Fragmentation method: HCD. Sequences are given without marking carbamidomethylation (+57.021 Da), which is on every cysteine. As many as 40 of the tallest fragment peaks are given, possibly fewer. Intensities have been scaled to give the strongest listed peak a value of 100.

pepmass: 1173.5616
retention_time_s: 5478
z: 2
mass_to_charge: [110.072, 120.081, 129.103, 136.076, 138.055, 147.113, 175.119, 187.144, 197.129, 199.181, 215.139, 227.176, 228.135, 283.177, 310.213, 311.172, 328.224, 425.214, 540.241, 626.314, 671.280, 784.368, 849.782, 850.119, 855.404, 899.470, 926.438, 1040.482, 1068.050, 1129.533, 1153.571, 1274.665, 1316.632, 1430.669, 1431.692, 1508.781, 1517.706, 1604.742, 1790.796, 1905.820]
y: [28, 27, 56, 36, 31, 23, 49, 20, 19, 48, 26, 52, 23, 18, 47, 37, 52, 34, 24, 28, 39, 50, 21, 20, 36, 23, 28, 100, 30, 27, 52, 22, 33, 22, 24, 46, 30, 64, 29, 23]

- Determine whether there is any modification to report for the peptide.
  Modifications to report: none.

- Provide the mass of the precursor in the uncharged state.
  Result 2345.109 Da; calc: (m/z − 1.00728) × 2.

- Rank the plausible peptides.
  LITIDGESSNYINAALMDSYR
Assignment confidence: 90%

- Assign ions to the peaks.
  175.119 = y1; 425.214 = y3; 540.241 = y4; 671.280 = y5; 784.368 = y6; 855.404 = y7; 926.438 = y8; 1040.482 = y9; 1153.571 = y10; 1316.632 = y11; 1430.669 = y12; 1517.706 = y13; 1604.742 = y14; 1790.796 = y16; 1905.820 = y17; 227.176 = b2; 328.224 = b3; 310.213 = b3-H2O; 199.181 = a2; 187.144 = internal IT-CO; 197.129 = internal IT-H2O; 215.139 = internal IT; 228.135 = internal IN; 136.076 = Y immonium

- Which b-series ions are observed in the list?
  b2 and b3.

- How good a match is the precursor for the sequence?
  The calculated m/z is 1173.5677, so the error is -5.2 ppm.

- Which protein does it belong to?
  Receptor-type tyrosine-protein phosphatase kappa (PTPRK, Q15262), residues 1219 to 1239.